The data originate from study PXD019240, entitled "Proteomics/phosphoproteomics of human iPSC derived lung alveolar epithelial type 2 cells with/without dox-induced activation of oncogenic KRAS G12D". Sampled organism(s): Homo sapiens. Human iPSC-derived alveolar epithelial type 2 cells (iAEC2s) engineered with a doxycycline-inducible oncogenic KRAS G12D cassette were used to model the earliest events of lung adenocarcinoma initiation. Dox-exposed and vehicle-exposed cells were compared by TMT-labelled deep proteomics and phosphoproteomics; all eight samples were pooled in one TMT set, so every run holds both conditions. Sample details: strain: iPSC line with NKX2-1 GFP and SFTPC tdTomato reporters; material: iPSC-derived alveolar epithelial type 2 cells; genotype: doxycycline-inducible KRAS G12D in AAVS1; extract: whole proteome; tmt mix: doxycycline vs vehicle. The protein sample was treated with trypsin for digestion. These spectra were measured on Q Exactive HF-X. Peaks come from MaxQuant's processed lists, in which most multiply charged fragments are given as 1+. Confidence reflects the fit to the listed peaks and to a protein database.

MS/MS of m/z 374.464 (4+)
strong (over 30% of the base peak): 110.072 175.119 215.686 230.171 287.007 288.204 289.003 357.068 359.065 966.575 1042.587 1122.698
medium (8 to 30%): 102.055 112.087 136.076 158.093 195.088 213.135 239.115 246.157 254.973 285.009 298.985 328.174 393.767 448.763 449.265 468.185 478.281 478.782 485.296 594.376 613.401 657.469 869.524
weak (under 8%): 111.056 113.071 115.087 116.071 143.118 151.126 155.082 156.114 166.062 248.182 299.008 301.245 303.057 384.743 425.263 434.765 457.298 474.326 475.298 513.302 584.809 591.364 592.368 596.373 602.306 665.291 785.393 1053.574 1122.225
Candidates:
- [TMT6plex]-VQRPGESSHLR | high, 99%
Modified residues: a TMT 6/10/11-plex tag on the N-terminus; Molecular formula: C60[13C]4H108N21[15N]O19; Intensity explained: 33%; Backbone bonds with an ion: 7 of 10; Protein's organism: Homo sapiens; Precursor neutral mass: 1493.827 Da; Residues the ladder does not order: V1-Q2, G5-E6
Fragment assignments:
* 102.055 = imm(E)
* 110.072 = imm(H)
* 112.087 = imm(R-NH3)
* 158.093 = y1-NH3
* 175.119 = y1
* 213.135 = y3²⁺
* 230.171 = tag ion
* 288.204 = y2
* 301.245 = a1
* 425.263 = y3
* 448.763 = b6²⁺
* 457.298 = b2
* 596.373 = b3-NH3
* 613.401 = b3
* 785.393 = y7